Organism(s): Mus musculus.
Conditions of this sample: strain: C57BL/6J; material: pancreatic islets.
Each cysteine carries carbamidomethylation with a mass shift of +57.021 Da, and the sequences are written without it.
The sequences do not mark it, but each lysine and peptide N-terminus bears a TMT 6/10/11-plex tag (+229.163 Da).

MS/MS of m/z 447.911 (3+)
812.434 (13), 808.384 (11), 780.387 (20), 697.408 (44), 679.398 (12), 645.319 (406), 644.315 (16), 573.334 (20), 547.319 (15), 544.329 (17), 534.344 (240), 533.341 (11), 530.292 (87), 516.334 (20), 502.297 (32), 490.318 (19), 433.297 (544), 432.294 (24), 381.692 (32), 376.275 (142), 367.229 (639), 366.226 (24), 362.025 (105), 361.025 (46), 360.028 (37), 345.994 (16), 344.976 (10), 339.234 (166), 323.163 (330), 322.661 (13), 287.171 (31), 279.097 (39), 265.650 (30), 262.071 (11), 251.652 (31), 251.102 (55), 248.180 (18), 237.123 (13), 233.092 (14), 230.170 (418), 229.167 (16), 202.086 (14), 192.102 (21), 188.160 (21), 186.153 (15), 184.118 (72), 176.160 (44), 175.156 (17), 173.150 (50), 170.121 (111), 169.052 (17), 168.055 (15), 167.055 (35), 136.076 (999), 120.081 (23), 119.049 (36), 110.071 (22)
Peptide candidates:
1) HYN[Deamidated]YTGK (0.99)
Formula: C56[13C]8H94N12[15N]2O17 | Calculated monoisotopic mass: 1340.7130 Da | Matched intensity: 82% | Bond coverage: 6 of 6 | Order not shown by the fragments: none
Fragment ions: 110.071: imm H, 136.076: imm Y, 184.118: b1++, 230.170: tag ion, 251.102: int YN[Deamidated]-CO, 265.650: b2++, 279.097: int YN[Deamidated], 323.163: b3++, 339.234: a1, 367.229: b1, 376.275: y1, 433.297: y2, 502.297: a2, 516.334: y3-H2O, 530.292: b2, 534.344: y3, 645.319: b3, 679.398: y4-H2O, 697.408: y4, 780.387: a4, 808.384: b4, 812.434: y5